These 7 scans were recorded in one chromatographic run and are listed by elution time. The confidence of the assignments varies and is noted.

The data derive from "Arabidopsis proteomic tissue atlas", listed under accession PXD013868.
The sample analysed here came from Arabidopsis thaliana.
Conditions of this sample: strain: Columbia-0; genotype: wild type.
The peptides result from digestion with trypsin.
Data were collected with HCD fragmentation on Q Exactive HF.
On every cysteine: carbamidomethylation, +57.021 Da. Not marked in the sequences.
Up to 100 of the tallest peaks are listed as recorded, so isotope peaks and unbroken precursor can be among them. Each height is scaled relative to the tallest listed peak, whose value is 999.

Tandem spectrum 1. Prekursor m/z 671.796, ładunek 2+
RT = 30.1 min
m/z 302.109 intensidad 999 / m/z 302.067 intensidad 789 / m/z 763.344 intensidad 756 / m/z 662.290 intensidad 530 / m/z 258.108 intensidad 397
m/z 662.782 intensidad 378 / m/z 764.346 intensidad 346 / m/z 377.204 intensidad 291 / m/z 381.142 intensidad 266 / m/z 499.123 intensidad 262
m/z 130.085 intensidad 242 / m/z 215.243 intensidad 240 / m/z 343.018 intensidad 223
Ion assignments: 377.204 [y3] | 763.344 [y7] | 258.108 [b2] | 130.085 [y1-NH3] | 662.290 [precursor-H2O^2] | 662.782 [precursor-NH3^2] | 764.346 [y7 13C]
Likeliest peptide: QEASYEDAATEK isolated at M+1
Estimated probability: 75%
Alternatives: something unlisted 25%

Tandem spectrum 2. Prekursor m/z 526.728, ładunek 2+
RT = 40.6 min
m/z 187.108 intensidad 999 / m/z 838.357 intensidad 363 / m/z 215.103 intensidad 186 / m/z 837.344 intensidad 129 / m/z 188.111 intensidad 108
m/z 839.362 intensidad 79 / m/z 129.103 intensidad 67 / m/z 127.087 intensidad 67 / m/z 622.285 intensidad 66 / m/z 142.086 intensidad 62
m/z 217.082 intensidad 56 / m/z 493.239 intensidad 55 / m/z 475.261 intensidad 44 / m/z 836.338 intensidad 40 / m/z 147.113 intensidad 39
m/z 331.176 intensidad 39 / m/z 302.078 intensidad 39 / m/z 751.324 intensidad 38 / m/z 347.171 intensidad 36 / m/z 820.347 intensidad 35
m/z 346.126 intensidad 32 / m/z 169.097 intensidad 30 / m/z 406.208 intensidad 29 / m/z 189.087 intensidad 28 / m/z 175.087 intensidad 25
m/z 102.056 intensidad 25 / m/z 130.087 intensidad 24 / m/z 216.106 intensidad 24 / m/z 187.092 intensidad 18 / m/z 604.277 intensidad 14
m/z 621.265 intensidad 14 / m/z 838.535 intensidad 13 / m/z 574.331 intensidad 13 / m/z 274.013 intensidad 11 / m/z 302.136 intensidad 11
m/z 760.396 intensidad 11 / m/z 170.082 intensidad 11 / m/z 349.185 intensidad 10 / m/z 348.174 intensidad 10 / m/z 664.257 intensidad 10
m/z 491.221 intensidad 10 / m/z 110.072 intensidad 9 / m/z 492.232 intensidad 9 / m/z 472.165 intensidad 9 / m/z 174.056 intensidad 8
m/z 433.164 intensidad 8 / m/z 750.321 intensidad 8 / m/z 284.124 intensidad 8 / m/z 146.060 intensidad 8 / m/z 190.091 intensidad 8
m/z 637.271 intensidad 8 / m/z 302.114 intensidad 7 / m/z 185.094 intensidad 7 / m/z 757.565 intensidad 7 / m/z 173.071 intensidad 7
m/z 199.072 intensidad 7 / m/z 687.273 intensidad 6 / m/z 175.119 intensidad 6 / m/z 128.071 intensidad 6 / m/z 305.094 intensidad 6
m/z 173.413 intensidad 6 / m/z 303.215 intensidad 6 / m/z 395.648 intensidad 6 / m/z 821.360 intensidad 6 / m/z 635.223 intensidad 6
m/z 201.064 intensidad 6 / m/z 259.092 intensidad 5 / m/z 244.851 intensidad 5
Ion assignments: 147.113 [y1] | 349.185 [y2] | 406.208 [y3] | 493.239 [y4] | 622.285 [y5] | 751.324 [y6] | 838.357 [y7] | 215.103 [b2] | 302.136 [b3] | 129.103 [y1-H2O] | 130.087 [y1-NH3] | 331.176 [y2-H2O] | 604.277 [y5-H2O] | 820.347 [y7-H2O] | 284.124 [b3-H2O] | 187.108 [a2] | 189.087 [int(SE-CO)] | 199.072 [int(SE-H2O)] | 217.082 [int(SE)] | 259.092 [int(EE)] | 346.126 [int(SEE)] | 102.056 [Imm-E] | 188.111 [a2 13C] | 190.091 [int(SE-CO) 13C] | 216.106 [b2 13C] | 839.362 [y7 13C]
Likeliest peptide: DVSEESGW(ox)K
Estimated probability: 90%
Modified residues: oxidation on W8
Chemical formula: C44H65N11O19
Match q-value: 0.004
Order taken from the database: D1-V2

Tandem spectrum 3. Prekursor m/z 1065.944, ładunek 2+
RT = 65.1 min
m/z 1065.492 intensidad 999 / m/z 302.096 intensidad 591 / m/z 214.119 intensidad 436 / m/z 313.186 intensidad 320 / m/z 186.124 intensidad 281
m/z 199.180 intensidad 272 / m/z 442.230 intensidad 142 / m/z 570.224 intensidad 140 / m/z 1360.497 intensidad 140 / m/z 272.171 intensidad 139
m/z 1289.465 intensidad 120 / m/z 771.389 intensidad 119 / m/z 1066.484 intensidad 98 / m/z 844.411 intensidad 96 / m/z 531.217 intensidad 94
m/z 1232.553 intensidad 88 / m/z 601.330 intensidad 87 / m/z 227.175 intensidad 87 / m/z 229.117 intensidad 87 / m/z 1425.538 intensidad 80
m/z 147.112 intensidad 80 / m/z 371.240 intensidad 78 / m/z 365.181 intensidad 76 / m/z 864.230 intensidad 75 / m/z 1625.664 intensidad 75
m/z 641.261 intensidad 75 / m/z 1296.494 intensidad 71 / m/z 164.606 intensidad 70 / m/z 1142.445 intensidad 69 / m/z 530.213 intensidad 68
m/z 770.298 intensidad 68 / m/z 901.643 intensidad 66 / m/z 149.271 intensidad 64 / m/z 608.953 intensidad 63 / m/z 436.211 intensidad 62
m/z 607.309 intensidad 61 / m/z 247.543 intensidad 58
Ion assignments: 147.112 [y1] | 570.224 [y4] | 641.261 [y5] | 770.298 [y6] | 1142.445 [y9] | 1289.465 [y10] | 1360.497 [y11] | 214.119 [b2] | 313.186 [b3] | 442.230 [b4] | 771.389 [b7] | 1232.553 [b11] | 1425.538 [y12-CH4SO] | 1625.664 [y14-CH4SO] | 186.124 [a2] | 229.117 [int(VE)]
Likeliest peptide: NVVESLEAM(ox)NEEEAM(diox)EMK
Estimated probability: 45%
Alternatives: NVVESLEAM(ox)NEEEAMEM(diox)K 45%

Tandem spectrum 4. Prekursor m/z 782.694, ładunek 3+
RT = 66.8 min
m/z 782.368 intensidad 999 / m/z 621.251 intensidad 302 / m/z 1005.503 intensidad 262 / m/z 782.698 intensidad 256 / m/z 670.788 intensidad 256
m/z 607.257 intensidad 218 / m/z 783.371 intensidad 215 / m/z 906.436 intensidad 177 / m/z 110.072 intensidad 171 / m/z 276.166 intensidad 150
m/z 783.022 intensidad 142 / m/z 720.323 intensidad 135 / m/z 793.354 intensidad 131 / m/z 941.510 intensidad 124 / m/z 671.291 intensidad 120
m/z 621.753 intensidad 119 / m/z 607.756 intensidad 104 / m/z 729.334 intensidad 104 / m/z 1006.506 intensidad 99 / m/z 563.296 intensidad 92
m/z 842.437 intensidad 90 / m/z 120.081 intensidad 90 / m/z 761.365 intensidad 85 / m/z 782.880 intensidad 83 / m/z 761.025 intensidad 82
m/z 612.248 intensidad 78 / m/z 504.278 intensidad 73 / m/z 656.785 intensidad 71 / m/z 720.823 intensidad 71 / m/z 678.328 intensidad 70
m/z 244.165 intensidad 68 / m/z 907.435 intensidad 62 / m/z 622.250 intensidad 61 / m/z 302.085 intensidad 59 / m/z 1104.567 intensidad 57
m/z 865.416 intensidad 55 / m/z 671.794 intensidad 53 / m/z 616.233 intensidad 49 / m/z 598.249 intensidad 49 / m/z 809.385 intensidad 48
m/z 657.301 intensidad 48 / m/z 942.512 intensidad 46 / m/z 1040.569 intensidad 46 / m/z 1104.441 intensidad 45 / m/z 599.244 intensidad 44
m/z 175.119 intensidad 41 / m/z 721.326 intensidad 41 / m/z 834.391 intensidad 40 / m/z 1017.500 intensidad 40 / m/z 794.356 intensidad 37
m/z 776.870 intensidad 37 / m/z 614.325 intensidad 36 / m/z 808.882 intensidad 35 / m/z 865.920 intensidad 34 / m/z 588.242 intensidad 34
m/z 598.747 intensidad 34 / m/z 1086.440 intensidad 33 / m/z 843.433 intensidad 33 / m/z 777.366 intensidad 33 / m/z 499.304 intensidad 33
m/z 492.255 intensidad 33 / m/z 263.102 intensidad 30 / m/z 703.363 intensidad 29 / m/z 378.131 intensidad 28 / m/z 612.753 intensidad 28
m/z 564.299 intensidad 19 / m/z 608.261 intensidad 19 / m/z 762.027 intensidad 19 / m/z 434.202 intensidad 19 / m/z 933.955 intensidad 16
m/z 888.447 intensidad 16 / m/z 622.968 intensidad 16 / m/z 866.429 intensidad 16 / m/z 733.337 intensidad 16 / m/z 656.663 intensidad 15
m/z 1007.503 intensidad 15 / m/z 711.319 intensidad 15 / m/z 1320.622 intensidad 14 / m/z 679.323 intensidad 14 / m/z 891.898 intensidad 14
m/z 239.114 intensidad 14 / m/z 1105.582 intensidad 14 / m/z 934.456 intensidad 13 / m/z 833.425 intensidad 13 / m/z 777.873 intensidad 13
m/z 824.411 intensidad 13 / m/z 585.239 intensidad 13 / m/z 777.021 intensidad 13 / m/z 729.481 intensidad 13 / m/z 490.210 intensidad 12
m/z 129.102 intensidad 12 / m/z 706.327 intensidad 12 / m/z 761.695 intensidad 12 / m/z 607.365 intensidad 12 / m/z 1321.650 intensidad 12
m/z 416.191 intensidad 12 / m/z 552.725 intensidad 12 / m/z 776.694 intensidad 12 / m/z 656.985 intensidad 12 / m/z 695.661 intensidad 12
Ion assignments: 175.119 [y1] | 492.255 [y4] | 563.296 [y5] | 678.328 [y6] | 793.354 [y7] | 906.436 [y8] | 1005.503 [y9] | 1104.567 [y10] | 808.882 [y14^2] | 865.416 [y15^2] | 933.955 [y16^2] | 733.337 [y19^3] | 263.102 [b2] | 378.131 [b3] | 616.233 [b5] | 729.334 [b6] | 1104.441 [b9] | 552.725 [b9^2] | 621.251 [b10^2] | 670.788 [b11^2] | 720.323 [b12^2] | 776.870 [b13^2] | 834.391 [b14^2] | 891.898 [b15^2] | 614.325 [y6-CH4SO] | 842.437 [y8-CH4SO] | 941.510 [y9-CH4SO] | 1040.569 [y10-CH4SO] | 833.425 [y15-CH4SO^2] | 711.319 [b6-H2O] | 1086.440 [b9-H2O] | 612.248 [b10-H2O^2] | 588.242 [a5] | 761.025 [precursor-CH4SO^3] | 776.694 [precursor-NH3^3] | 239.114 [int(TH)] | 110.072 [Imm-H] | 120.081 [Imm-F] | 564.299 [y5 13C] | 612.753 [b10-H2O^2 13C] | 621.753 [b10^2 13C] | 622.250 [b10^2 13C2] | 671.291 [b11^2 13C] | 671.794 [b11^2 13C2] | 720.823 [b12^2 13C] | 721.326 [b12^2 13C2] | 761.365 [precursor-CH4SO^3 13C] | 761.695 [precursor-CH4SO^3 13C2] | 762.027 [precursor-CH4SO^3 13C3] | 777.366 [b13^2 13C] | 777.873 [b13^2 13C2] | 794.356 [y7 13C] | 809.385 [y14^2 13C] | 843.433 [y8-CH4SO 13C] | 865.920 [y15^2 13C] | 866.429 [y15^2 13C2] | 907.435 [y8 13C] | 934.456 [y16^2 13C] | 942.512 [y9-CH4SO 13C] | 1006.506 [y9 13C] | 1007.503 [y9 13C2]
Likeliest peptide: FDDTHLCNTHVVIDDAGM(ox)IR isolated at M+1
Estimated probability: 99%
Modified residues: oxidation on M18
Chemical formula: C98H153N29O34S2
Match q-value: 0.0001
Order taken from the database: C7-T9, G17-I19

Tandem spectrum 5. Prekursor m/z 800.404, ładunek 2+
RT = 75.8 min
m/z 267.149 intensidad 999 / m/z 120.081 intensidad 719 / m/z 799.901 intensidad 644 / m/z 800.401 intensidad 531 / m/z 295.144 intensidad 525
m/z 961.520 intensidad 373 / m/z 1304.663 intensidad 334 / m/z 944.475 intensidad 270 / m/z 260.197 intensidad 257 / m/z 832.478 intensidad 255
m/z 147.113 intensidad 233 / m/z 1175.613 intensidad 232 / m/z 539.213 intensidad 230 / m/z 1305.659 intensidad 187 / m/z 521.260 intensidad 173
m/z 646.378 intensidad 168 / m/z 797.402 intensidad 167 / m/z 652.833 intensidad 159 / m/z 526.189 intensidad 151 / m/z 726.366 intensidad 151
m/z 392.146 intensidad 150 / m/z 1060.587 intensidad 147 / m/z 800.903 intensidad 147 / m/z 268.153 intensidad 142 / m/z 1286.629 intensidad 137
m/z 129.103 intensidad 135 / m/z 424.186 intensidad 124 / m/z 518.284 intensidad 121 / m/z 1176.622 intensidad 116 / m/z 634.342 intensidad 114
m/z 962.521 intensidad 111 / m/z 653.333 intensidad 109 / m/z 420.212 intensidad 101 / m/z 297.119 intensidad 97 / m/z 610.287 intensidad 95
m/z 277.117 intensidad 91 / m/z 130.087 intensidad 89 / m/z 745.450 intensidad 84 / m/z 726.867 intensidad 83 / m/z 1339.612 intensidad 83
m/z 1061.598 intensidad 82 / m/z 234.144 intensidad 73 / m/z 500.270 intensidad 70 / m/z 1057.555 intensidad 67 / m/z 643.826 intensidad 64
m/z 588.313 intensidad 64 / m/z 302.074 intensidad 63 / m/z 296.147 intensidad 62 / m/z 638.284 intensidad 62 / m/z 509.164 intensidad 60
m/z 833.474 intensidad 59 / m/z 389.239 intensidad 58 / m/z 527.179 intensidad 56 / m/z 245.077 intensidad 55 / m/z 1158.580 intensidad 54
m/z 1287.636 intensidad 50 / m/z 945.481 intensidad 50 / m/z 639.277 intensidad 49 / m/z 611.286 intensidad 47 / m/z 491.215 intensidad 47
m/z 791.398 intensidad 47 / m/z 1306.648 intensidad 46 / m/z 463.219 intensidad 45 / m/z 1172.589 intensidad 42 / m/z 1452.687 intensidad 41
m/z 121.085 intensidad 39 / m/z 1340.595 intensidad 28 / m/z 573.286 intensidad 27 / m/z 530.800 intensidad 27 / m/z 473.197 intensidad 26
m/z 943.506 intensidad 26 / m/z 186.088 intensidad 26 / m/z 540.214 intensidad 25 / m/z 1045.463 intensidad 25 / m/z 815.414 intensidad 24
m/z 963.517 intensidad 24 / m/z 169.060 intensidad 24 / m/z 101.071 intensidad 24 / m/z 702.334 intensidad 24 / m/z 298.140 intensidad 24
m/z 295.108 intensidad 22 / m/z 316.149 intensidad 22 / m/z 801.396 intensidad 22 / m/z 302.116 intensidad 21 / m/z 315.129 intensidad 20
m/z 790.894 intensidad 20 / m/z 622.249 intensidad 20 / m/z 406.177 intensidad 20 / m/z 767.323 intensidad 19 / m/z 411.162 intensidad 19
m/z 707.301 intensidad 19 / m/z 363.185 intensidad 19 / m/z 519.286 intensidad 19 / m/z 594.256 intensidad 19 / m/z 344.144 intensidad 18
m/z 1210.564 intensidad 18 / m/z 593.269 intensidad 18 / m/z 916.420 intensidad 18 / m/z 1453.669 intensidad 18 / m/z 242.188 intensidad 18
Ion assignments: 147.113 [y1] | 260.197 [y2] | 389.239 [y3] | 518.284 [y4] | 646.378 [y5] | 745.450 [y6] | 832.478 [y7] | 961.520 [y8] | 1060.587 [y9] | 530.800 [y9^2] | 1175.613 [y10] | 588.313 [y10^2] | 1304.663 [y11] | 652.833 [y11^2] | 726.366 [y12^2] | 295.144 [b2] | 424.186 [b3] | 539.213 [b4] | 638.284 [b5] | 767.323 [b6] | 1210.564 [b10] | 1339.612 [b11] | 1452.687 [b12] | 129.103 [y1-H2O] | 130.087 [y1-NH3] | 242.188 [y2-H2O] | 500.270 [y4-H2O] | 943.506 [y8-H2O] | 1158.580 [y10-NH3] | 643.826 [y11-H2O^2] | 406.177 [b3-H2O] | 267.149 [a2] | 610.287 [a5] | 790.894 [precursor-H2O^2] | 799.901 [precursor^2] | 245.077 [int(ED)] | 277.117 [int(FE)] | 298.140 [int(VES-H2O)] | 316.149 [int(VES)] | 344.144 [int(EDV)] | 392.146 [int(FED)] | 491.215 [int(FEDV)] | 120.081 [Imm-F] | 121.085 [Imm-F 13C] | 268.153 [a2 13C] | 296.147 [b2 13C] | 519.286 [y4 13C] | 540.214 [b4 13C] | 611.286 [a5 13C] | 653.333 [y11^2 13C] | 726.867 [y12^2 13C] | 791.398 [precursor-H2O^2 13C] | 800.401 [precursor^2 13C] | 800.903 [precursor^2 13C2] | 962.521 [y8 13C] | 963.517 [y8 13C2] | 1061.598 [y9 13C] | 1176.622 [y10 13C] | 1305.659 [y11 13C]
Likeliest peptide: FFEDVESVKEELK isolated at M+1
Estimated probability: 99%
Modified residues: none
Chemical formula: C73H111N15O25
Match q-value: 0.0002
Order taken from the database: none

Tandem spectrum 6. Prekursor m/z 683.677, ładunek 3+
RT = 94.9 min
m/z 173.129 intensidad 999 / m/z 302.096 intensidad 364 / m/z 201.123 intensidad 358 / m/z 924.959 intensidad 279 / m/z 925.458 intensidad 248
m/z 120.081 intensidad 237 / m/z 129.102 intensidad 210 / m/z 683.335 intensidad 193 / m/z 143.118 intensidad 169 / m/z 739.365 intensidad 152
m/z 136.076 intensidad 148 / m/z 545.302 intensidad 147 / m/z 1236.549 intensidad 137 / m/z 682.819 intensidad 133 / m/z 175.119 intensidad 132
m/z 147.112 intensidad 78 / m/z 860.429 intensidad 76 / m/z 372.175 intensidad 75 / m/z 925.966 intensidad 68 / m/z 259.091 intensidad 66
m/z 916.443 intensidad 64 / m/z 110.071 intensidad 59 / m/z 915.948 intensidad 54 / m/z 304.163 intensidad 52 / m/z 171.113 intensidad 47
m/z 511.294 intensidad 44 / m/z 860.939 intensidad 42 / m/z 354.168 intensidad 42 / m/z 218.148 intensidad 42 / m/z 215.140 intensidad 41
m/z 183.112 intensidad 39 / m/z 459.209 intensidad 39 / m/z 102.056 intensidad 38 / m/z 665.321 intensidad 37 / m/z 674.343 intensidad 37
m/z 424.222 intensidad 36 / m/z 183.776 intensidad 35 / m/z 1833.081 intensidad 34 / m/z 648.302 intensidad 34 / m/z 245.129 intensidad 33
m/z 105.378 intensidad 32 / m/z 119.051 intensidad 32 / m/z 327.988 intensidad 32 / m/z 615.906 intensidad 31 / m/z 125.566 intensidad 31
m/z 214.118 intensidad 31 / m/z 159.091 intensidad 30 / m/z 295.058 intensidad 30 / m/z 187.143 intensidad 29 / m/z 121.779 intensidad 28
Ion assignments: 175.119 [y1] | 304.163 [y2] | 545.302 [y4] | 674.343 [y5] | 1236.549 [y9] | 739.365 [y11^2] | 860.429 [y13^2] | 924.959 [y14^2] | 201.123 [b2] | 459.209 [b4] | 915.948 [y14-H2O^2] | 183.112 [b2-H2O] | 173.129 [a2] | 259.091 [int(EE)] | 354.168 [int(EEI-H2O)] | 372.175 [int(EEI)] | 102.056 [Imm-E] | 159.091 [Imm-W] | 916.443 [y14-H2O^2 13C] | 925.458 [y14^2 13C] | 925.966 [y14^2 13C2]
Likeliest peptide: TVEEIIKEW(diox)NTELQER
Estimated probability: 85%
Alternatives: something unlisted 15%
Modified residues: dioxidation on W9
Chemical formula: C88H141N23O33
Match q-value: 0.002
Order taken from the database: T1-V2, I6-K7, E8-T11, L13-Q14

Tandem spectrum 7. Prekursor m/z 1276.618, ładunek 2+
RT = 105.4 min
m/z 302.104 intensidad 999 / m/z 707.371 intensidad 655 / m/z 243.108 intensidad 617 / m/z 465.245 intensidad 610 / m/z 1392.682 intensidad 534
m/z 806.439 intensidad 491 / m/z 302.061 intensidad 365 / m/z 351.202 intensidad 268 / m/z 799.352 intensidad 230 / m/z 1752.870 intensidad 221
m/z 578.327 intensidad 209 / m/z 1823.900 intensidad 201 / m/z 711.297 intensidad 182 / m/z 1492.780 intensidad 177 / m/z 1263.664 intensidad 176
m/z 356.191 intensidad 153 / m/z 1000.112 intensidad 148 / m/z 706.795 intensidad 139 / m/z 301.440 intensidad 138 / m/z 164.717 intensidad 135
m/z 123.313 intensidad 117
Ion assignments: 351.202 [y3] | 465.245 [y4] | 578.327 [y5] | 707.371 [y6] | 806.439 [y7] | 1263.664 [y11] | 1392.682 [y12] | 1752.870 [y15] | 1823.900 [y16] | 243.108 [b3] | 356.191 [b4] | 799.352 [b9] | 711.297 [b8-NH3]
Likeliest peptide: GANLEGDAANFVESEQIVEINGFK isolated at M+1
Estimated probability: 90%
Modified residues: none
Chemical formula: C111H171N29O40
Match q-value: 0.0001
Order taken from the database: G1-N3, E5-A8, N10-V12, S14-I17, G22-K24